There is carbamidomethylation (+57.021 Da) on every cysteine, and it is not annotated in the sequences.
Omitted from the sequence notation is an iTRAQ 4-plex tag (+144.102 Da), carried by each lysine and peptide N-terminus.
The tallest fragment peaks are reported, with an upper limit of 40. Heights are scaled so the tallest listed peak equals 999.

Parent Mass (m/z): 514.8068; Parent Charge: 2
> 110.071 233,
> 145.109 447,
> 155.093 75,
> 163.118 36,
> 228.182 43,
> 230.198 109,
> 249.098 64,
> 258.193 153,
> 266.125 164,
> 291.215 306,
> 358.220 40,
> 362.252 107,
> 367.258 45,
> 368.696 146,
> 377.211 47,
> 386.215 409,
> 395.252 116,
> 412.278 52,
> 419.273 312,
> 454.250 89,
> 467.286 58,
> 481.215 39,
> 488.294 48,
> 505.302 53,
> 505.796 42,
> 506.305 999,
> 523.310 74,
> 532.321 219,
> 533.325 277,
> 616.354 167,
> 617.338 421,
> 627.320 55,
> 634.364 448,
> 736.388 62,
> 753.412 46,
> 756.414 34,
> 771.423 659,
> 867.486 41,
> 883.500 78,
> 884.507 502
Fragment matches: 291.215 = y1, 362.252 = y2, 419.273 = y3, 506.305 = y4, 634.364 = y5, 771.423 = y6, 386.215 = y6²⁺, 258.193 = b1, 395.252 = b2, 523.310 = b3, 488.294 = y4-H2O, 616.354 = y5-H2O, 617.338 = y5-NH3, 753.412 = y6-H2O, 377.211 = y6-H2O²⁺, 505.302 = b3-H2O, 230.198 = a1, 367.258 = a2, 266.125 = internal HQ, 110.071 = imm(H), 145.109 = intact tag
Peptide candidates:
1. IHQSGAK: confident, 99%
Modified residues: only the fixed ones | Theoretical neutral mass: 1027.6018 Da | Explained intensity: 73% | Bond coverage: 6 of 6 | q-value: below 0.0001 | Source protein: T-complex protein 1 subunit eta (Cct7, P80313) | Location: 281-287 | Neutral mass: 1027.599 Da | Order taken from the database: none

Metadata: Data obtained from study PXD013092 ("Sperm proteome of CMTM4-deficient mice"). This one is from Mus musculus. Conditions of this sample: material: sperm; itraq mix: Cmtm4 knockout and wild type. The sample was digested using trypsin. Which instrument? Q Exactive.